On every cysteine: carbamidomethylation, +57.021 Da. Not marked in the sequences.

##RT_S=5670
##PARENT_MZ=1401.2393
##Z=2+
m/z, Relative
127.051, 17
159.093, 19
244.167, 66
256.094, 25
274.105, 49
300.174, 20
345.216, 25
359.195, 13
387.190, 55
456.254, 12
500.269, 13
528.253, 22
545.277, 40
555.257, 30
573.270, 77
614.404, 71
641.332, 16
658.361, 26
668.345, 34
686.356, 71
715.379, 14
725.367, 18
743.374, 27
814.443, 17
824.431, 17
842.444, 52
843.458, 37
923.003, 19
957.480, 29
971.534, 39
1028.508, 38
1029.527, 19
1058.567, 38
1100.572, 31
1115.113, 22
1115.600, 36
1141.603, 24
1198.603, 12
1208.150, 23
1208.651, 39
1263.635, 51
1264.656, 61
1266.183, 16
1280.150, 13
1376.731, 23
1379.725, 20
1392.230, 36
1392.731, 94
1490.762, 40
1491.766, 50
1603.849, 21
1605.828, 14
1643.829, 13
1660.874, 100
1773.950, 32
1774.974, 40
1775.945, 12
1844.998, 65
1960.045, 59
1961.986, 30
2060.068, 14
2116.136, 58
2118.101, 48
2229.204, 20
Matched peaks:
  127.051 b2-H2O
  159.093 imm. W
  244.167 y2
  256.094 b3-H2O
  274.105 b3
  300.174 internal LW
  345.216 y3
  359.195 a4
  387.190 b4
  545.277 a5
  555.257 b5-H2O
  573.270 b5
  614.404 y5
  658.361 a6
  668.345 b6-H2O
  686.356 b6
  715.379 a7
  725.367 b7-H2O
  743.374 b7
  824.431 b8-H2O
  842.444 b8
  843.458 y7
  923.003 y16 2+
  957.480 b9
  971.534 y8
  1028.508 b10
  1058.567 y19 2+
  1100.572 y9
  1115.113 y20 2+
  1141.603 b11
  1198.603 b12
  1208.150 y21 2+
  1208.651 y21 2+ isotope
  1263.635 y10
  1376.731 y11
  1392.230 p-H2O 2+
  1392.731 p-NH3 2+
  1490.762 y12
  1491.766 y12 isotope
  1603.849 y13
  1643.829 y14-NH3
  1660.874 y14
  1773.950 y15
  1844.998 y16
  1960.045 y17
  2116.136 y19
  2229.204 y20
ID: GSELWLGVDALGLNIYEQNDRLTPK
Assignment confidence: near certain
Modifications: none
Formula: C125H197N33O40
Mass error: +8.7 ppm
Explained intensity: 81%
Bond coverage: 19 of 24
Protein match: Moesin (MSN, P26038)
Position in protein: 213-237
Observed mass: 2800.464 Da
Residues the ladder does not order: G1-E3, N19-D20, R21-L22, P24-K25

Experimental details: The biological source of the sample is Homo sapiens. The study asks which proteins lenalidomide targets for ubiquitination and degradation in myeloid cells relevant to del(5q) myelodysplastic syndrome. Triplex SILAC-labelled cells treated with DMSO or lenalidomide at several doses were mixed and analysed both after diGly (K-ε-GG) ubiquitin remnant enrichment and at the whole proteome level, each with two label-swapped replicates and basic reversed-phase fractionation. The sample: extract: whole proteome; method: triplex SILAC (light/medium/heavy), basic reversed-phase fractionation, Q Exactive; silac mix: light DMSO, medium lenalidomide 1 uM, heavy lenalidomide 10 uM; fraction: 22. Protease: trypsin. The peptide ions were fragmented by HCD.